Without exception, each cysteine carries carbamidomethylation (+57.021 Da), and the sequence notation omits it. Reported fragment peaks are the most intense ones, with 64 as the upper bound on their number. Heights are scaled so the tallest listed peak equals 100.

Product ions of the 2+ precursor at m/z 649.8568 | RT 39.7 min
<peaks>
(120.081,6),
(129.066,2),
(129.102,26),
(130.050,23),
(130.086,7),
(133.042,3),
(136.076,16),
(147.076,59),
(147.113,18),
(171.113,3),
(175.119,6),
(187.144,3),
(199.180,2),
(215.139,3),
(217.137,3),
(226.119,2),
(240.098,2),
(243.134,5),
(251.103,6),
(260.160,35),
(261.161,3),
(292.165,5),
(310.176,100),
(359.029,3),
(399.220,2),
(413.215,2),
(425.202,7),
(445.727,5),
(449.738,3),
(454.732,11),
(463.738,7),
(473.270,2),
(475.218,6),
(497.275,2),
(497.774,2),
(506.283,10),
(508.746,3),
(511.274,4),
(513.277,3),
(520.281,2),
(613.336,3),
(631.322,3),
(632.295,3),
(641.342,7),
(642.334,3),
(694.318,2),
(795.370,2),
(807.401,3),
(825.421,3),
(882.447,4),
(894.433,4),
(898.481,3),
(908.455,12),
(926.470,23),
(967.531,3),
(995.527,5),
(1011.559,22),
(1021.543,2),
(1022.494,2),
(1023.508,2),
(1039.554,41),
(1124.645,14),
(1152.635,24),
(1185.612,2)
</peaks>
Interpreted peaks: y1 = 147.076; y2 = 260.160; y11 = 1185.612; b2 = 171.113; b5 = 513.277; b6 = 641.342; b8 = 825.421; b8²⁺ = 413.215; b9 = 926.470; b9²⁺ = 463.738; b10 = 1039.554; b10²⁺ = 520.281; b11 = 1152.635; y1-H2O = 129.066; y1-NH3 = 130.050; y2-NH3 = 243.134; b8-H2O = 807.401; b9-H2O = 908.455; b9-H2O²⁺ = 454.732; b10-H2O = 1021.543; b10-H2O²⁺ = 511.274; a10 = 1011.559; a11 = 1124.645; internal-TI-CO = 187.144; internal-TI = 215.139; internal-QP = 226.119
Match: LGEGRQPSTILQ, 99%
Mods: none | Monoisotopic mass: 1297.6990 Da | Mass error: +0.0 ppm | Matched intensity: 52% | Bonds covered: 8 of 11 | Precursor neutral mass: 1297.699 Da | Cleavage: one end was not made by the enzyme | Order not fixed by the main ion series: E3-R5, P7-S8

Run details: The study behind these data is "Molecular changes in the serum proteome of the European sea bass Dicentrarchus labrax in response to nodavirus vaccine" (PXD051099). Organism(s): Dicentrarchus labrax. Experimental condition: material: blood serum. The proteins were cleaved with trypsin. Source instrument: Orbitrap Exploris 480.